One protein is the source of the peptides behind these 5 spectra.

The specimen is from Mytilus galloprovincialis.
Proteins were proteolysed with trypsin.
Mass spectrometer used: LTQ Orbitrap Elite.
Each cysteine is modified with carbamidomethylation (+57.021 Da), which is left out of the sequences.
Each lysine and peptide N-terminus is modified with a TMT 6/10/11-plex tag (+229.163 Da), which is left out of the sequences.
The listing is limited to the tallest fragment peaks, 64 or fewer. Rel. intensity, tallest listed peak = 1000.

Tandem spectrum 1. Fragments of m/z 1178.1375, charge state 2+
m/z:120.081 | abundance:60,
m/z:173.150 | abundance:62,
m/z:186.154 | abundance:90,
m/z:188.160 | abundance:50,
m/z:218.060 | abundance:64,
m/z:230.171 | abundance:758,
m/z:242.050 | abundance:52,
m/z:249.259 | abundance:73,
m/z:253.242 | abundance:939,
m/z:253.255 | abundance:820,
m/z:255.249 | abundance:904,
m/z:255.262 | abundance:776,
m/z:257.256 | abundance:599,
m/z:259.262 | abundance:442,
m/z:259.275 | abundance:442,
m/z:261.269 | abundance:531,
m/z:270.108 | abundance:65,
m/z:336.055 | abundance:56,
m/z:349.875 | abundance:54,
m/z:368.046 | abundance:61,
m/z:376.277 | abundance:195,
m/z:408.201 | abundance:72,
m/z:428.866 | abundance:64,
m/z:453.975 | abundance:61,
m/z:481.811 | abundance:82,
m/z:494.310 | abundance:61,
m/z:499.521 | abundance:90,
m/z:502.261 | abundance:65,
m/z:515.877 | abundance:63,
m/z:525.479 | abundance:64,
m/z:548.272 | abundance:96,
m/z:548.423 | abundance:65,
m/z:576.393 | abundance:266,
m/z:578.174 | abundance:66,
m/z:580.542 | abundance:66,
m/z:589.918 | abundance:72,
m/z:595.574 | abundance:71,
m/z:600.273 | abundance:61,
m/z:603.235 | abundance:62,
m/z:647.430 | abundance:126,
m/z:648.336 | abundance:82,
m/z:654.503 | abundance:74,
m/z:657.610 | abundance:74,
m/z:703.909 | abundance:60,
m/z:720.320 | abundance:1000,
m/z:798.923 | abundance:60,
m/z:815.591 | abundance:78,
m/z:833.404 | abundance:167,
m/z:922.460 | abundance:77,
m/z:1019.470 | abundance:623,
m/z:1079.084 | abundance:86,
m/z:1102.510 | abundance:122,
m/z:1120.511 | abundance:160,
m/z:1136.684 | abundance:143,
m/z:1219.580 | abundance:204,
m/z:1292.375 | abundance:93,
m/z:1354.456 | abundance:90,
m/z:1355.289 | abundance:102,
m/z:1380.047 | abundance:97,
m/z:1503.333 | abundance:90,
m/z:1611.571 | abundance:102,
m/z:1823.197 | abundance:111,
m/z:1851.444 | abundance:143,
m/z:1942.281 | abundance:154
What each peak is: {"y1 +K": 376.277, "y3 +SL": 576.393, "y4 +A": 647.430, "y9": 1136.684, "b3 +TGC": 548.272, "b5 +GD": 720.320, "b6 +I": 833.404, "b8 +AD": 1019.470, "b9 +T": 1120.511, "b10 +V": 1219.580, "b9-H2O": 1102.510, "imm. F": 120.081, "intact tag": 230.171}
Shortlist:
  TGCGDIADTVVSGFVASLK, probability 99%

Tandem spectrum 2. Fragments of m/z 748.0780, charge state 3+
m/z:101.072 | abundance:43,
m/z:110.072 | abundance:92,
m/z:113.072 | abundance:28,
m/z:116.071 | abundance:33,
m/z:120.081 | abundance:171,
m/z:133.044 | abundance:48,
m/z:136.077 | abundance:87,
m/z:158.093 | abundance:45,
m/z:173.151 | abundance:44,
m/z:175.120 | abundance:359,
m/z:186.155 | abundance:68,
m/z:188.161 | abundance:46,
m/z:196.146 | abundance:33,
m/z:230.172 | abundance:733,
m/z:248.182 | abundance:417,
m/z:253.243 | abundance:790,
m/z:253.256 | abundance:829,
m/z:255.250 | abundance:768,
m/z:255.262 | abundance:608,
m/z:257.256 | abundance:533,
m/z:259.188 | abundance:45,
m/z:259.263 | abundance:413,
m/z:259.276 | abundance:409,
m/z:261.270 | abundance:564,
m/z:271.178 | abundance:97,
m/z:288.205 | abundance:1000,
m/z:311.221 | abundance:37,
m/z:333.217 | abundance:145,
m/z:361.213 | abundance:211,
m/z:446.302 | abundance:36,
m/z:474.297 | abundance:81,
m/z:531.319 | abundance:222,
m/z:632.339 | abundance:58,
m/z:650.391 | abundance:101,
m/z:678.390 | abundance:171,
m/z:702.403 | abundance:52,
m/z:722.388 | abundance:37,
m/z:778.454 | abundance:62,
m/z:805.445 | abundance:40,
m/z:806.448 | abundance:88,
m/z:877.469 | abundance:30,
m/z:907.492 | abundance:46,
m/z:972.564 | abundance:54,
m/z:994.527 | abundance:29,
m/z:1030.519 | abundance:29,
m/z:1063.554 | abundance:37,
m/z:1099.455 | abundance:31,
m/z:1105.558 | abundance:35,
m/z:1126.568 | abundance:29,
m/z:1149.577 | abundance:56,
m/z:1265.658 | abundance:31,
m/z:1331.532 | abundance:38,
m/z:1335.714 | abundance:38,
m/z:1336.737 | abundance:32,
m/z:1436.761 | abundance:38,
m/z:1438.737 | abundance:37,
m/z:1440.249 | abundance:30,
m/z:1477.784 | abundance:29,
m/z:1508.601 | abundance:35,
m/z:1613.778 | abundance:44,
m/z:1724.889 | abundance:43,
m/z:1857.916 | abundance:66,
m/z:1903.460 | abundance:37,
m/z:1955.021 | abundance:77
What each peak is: {"y1 +R": 175.120, "y2 +I": 288.205, "y5 +QTD": 632.339, "b1 +M": 361.213, "b2 +L": 474.297, "b3 +G": 531.319, "b4 +F": 678.390, "b5 +Q": 806.448, "b6 +T": 907.492, "b7 +S": 994.527, "b13": 1955.021, "y1-NH3": 158.093, "y2-NH3": 271.178, "y6-NH3": 972.564, "a1": 333.217, "a2": 446.302, "a4": 650.391, "a5": 778.454, "int KQTD": 702.403, "imm. Q": 101.072, "imm. F": 120.081, "imm. C(cam)": 133.044, "intact tag": 230.172}
Shortlist:
  MLGFQTSCVKQTDIR, probability 99%

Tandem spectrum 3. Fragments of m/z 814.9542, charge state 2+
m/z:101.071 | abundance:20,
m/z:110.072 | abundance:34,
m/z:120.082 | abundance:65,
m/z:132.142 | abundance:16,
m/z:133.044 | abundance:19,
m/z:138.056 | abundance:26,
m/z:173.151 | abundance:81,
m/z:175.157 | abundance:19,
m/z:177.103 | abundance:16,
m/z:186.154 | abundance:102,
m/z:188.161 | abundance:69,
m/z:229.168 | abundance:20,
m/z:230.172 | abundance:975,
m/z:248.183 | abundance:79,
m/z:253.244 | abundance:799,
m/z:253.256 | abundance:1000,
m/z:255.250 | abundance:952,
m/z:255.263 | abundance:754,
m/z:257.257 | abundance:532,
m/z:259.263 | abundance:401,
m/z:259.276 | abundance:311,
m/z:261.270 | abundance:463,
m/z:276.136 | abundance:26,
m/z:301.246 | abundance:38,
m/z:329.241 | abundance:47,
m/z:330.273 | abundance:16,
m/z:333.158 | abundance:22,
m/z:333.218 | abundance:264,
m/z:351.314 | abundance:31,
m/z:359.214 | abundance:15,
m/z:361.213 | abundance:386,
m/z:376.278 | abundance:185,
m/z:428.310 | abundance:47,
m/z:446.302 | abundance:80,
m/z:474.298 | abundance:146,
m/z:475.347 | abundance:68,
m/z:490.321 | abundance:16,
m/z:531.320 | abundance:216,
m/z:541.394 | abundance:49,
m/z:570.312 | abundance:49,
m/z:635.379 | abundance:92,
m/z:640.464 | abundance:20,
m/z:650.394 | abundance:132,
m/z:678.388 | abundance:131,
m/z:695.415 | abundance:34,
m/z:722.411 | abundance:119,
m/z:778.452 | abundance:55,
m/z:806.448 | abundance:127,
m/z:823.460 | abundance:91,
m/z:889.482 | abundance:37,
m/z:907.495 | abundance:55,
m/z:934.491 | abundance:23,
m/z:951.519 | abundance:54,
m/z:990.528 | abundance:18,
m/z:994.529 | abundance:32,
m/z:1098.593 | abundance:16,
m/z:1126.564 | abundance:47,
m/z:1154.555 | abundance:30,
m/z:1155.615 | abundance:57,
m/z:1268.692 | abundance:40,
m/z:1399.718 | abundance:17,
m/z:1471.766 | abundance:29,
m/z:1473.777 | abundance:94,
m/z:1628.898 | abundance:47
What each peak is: {"y1 +K": 376.278, "y2 +V": 475.347, "y3 +C": 635.379, "y4 +S": 722.411, "y5 +T": 823.460, "y6 +Q": 951.519, "y7 +F": 1098.593, "y8 +G": 1155.615, "y9 +L": 1268.692, "b1 +M": 361.213, "b2 +L": 474.298, "b3 +G": 531.320, "b4 +F": 678.388, "b5 +Q": 806.448, "b6 +T": 907.495, "b7 +S": 994.529, "b8 +C": 1154.555, "y6-NH3": 934.491, "b6-H2O": 889.482, "a1": 333.218, "a2": 446.302, "a4": 650.394, "a5": 778.452, "a8": 1126.564, "parent": 1628.898, "int GFQ": 333.158, "imm. Q": 101.071, "imm. F": 120.082, "imm. C(cam)": 133.044, "intact tag": 230.172}
Shortlist:
  MLGFQTSCVK, probability 99%

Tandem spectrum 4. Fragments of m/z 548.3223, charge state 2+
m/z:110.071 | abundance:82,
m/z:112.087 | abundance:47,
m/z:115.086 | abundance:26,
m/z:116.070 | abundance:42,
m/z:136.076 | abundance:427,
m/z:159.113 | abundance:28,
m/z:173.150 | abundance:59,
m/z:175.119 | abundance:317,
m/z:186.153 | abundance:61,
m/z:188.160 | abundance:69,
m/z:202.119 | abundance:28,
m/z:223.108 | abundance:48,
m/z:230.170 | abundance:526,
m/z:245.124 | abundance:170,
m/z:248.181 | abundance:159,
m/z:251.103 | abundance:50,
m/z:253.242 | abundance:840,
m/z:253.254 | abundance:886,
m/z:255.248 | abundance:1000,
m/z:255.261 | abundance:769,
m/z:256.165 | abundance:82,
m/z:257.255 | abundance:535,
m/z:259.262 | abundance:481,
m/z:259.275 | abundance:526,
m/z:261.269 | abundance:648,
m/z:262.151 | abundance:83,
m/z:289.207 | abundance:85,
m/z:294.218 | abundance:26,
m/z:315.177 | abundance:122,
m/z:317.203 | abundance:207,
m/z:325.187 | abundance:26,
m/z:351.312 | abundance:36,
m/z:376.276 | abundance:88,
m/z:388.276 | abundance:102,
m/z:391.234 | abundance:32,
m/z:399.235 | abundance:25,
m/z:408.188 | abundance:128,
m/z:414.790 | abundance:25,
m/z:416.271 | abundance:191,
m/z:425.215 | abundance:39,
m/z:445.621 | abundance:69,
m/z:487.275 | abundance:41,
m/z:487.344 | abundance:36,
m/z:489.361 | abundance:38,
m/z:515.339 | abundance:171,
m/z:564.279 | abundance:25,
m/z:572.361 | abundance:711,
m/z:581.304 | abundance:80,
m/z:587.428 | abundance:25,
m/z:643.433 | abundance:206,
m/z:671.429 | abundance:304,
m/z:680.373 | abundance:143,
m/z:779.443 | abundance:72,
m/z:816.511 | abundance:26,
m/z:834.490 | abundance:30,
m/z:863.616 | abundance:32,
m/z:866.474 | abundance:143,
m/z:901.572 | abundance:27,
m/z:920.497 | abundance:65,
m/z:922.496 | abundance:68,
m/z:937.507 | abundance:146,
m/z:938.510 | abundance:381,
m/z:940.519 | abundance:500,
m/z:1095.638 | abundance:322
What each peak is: {"y1 +R": 175.119, "y2 +S": 262.151, "y3 +Y": 425.215, "y5 +GV": 581.304, "y6 +V": 680.373, "y7 +V": 779.443, "b1 +S": 317.203, "b2 +V": 416.271, "b3 +V": 515.339, "b4 +G": 572.361, "b5 +V": 671.429, "b6 +Y": 834.490, "y2-NH3": 245.124, "y3-NH3": 408.188, "y5-NH3": 564.279, "a1": 289.207, "a2": 388.276, "a3": 487.344, "a5": 643.433, "parent": 1095.638, "int VVG": 256.165, "imm. R-NH3": 112.087, "imm. Y": 136.076, "intact tag": 230.170}
Shortlist:
  SVVGVYSR, probability 90%

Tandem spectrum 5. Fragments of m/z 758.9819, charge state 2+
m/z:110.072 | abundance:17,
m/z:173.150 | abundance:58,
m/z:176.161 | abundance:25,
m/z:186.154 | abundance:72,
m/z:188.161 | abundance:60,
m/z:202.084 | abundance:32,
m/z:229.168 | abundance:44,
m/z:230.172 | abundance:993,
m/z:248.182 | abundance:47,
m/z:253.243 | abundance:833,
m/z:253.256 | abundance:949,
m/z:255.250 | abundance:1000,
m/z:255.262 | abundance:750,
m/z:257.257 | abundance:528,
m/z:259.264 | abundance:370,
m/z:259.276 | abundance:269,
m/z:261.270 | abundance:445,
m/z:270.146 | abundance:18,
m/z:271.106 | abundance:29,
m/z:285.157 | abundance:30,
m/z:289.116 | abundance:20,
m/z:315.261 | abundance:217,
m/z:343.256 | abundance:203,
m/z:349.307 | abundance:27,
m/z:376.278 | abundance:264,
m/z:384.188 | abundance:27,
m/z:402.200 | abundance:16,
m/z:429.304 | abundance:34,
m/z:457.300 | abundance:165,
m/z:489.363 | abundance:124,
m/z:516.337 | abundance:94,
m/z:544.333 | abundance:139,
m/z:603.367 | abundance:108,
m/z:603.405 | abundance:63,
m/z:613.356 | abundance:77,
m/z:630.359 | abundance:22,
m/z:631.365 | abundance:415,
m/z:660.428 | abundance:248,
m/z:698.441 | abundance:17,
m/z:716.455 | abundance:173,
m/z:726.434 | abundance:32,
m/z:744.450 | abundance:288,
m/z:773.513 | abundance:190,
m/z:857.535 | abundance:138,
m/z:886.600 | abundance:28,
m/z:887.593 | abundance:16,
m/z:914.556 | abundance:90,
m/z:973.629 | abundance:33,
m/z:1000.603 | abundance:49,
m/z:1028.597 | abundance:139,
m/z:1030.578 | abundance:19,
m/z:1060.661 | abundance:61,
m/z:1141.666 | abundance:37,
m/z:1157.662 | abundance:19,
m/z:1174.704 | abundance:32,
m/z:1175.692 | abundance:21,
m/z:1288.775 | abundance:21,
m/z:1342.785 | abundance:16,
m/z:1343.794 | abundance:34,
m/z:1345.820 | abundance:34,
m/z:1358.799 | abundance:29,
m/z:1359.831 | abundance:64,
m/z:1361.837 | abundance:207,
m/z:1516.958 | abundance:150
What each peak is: {"y1 +K": 376.278, "y2 +I": 489.363, "y3 +N": 603.405, "y4 +G": 660.428, "y5 +L": 773.513, "y6 +I": 886.600, "y7 +S": 973.629, "y8 +S": 1060.661, "y9 +N": 1174.704, "b1 +L": 343.256, "b2 +N": 457.300, "b3 +S": 544.333, "b4 +S": 631.365, "b5 +I": 744.450, "b6 +L": 857.535, "b7 +G": 914.556, "b8 +N": 1028.597, "b4-H2O": 613.356, "b5-H2O": 726.434, "a1": 315.261, "a2": 429.304, "a3": 516.337, "a4": 603.367, "a5": 716.455, "a8": 1000.603, "parent": 1516.958, "int NSS-H2O": 271.106, "int LGN": 285.157, "int NSS": 289.116, "int NSSI": 402.200, "intact tag": 230.172}
Shortlist:
  LNSSILGNIK, probability 99%

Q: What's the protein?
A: Uncharacterized protein (MGAL_10B086024, A0A8B6DCX7).

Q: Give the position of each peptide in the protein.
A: SVVGVYSR (18-25), TGCGDIADTVVSGFVASLK (55-73), LNSSILGNIK (257-266), MLGFQTSCVK (272-281), MLGFQTSCVKQTDIR (272-286).

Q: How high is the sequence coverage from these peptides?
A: The peptides cover 52 of the 386 residues, i.e. 13%.